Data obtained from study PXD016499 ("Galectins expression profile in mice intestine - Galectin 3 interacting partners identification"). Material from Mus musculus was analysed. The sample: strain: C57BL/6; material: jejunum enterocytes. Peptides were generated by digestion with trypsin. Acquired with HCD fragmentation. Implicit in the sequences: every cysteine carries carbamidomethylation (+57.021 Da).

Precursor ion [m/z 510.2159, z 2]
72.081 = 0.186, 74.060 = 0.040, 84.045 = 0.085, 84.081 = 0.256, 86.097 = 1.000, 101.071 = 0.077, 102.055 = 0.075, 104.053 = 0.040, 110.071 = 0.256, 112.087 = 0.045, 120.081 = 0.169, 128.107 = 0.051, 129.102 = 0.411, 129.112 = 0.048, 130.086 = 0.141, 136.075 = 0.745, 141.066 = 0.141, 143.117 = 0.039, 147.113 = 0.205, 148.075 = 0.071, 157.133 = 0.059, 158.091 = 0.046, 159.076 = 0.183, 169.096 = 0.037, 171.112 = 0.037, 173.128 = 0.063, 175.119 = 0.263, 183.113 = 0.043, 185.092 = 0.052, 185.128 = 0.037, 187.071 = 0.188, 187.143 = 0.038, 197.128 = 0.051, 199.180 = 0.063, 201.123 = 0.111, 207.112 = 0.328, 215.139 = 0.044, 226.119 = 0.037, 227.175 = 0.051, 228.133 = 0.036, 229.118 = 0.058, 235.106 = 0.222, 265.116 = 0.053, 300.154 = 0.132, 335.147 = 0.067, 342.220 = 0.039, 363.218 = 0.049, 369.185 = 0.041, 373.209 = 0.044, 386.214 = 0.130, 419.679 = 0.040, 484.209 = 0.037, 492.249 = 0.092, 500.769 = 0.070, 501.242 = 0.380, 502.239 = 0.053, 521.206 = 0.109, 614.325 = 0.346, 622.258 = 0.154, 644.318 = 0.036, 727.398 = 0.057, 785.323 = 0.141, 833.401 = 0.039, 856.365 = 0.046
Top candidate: YAYTGECR
How sure: 99%
Mods: only the fixed ones; Molecular formula: C43H62N12O15S; Monoisotopic mass: 1018.4178 Da; Precursor mass error: -0.6 ppm; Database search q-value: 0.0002; Protein's organism: Mus musculus; Observed mass: 1018.417 Da
Matched peaks:
72.081 = 0.186 <?>, 74.060 = 0.040 <T immonium>, 84.045 = 0.085 <E-H2O immonium>, 84.081 = 0.256 <?>, 86.097 = 1.000 <?>, 101.071 = 0.077 <?>, 102.055 = 0.075 <E immonium>, 104.053 = 0.040 <?>, 110.071 = 0.256 <?>, 112.087 = 0.045 <R-NH3 immonium>, 120.081 = 0.169 <?>, 128.107 = 0.051 <?>, 129.102 = 0.411 <?>, 129.112 = 0.048 <R immonium>, 130.086 = 0.141 <?>, 136.075 = 0.745 <Y immonium>, 141.066 = 0.141 <?>, 143.117 = 0.039 <?>, 147.113 = 0.205 <?>, 148.075 = 0.071 <?>, 157.133 = 0.059 <?>, 158.091 = 0.046 <y1-NH3>, 159.076 = 0.183 <?>, 169.096 = 0.037 <?>, 171.112 = 0.037 <?>, 173.128 = 0.063 <?>, 175.119 = 0.263 <y1>, 183.113 = 0.043 <?>, 185.092 = 0.052 <?>, 185.128 = 0.037 <?>, 187.071 = 0.188 <?>, 187.143 = 0.038 <?>, 197.128 = 0.051 <?>, 199.180 = 0.063 <?>, 201.123 = 0.111 <?>, 207.112 = 0.328 <a2>, 215.139 = 0.044 <?>, 226.119 = 0.037 <?>, 227.175 = 0.051 <?>, 228.133 = 0.036 <?>, 229.118 = 0.058 <?>, 235.106 = 0.222 <b2>, 265.116 = 0.053 <?>, 300.154 = 0.132 <?>, 335.147 = 0.067 <y2>, 342.220 = 0.039 <?>, 363.218 = 0.049 <?>, 369.185 = 0.041 <?>, 373.209 = 0.044 <?>, 386.214 = 0.130 <?>, 419.679 = 0.040 <y7-H2O++>, 484.209 = 0.037 <?>, 492.249 = 0.092 <?>, 500.769 = 0.070 <?>, 501.242 = 0.380 <?>, 502.239 = 0.053 <?>, 521.206 = 0.109 <y4>, 614.325 = 0.346 <?>, 622.258 = 0.154 <y5>, 644.318 = 0.036 <?>, 727.398 = 0.057 <?>, 785.323 = 0.141 <y6>, 833.401 = 0.039 <?>, 856.365 = 0.046 <y7>